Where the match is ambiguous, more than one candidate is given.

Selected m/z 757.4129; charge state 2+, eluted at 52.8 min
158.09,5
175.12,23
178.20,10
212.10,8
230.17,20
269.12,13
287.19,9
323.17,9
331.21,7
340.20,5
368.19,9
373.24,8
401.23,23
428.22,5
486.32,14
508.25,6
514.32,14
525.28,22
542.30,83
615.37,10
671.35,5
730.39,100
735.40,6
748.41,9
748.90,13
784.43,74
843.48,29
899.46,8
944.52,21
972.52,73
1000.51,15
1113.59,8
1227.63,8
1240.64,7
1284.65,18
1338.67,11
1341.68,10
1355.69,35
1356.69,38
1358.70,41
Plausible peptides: {"(tmt)-GNLTDLEPNGVR": "99%"}
Modifications: a TMT 6/10/11-plex tag on the N-terminus; Calculated mass: 1512.8099 Da; Precursor error: +0.9 ppm; Explained intensity: 77%
Peak assignments:
* 175.12 = y1
* 331.21 = y3
* 542.30 = y5
* 671.35 = y6
* 784.43 = y7
* 899.46 = y8
* 1000.51 = y9
* 1113.59 = y10
* 1227.63 = y11
* 287.19 = b1
* 401.23 = b2
* 514.32 = b3
* 615.37 = b4
* 730.39 = b5
* 843.48 = b6
* 972.52 = b7
* 1240.64 = b10
* 158.09 = y1-17
* 428.22 = y4-17
* 525.28 = y5-17
* 373.24 = a2
* 486.32 = a3
* 944.52 = a7
* 748.41 = precursor-18(2+)
* 748.90 = precursor-17(2+)
* 212.10 = int(PN)
* 269.12 = int(PNG)
* 368.19 = int(PNGV)
* 230.17 = whole tag

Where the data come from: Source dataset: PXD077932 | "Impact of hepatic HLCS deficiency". The sample was obtained from Mus musculus. Experimental condition: run type: fraction series; material: liver; genotype: Hlcs floxed; time: 24 h fasted; tmt mix: eGFP-injected control and iCre-injected Hlcs liver knockout; fraction: 19. Cleaved with trypsin. Instrument: Orbitrap Fusion Lumos (fragmentation by HCD).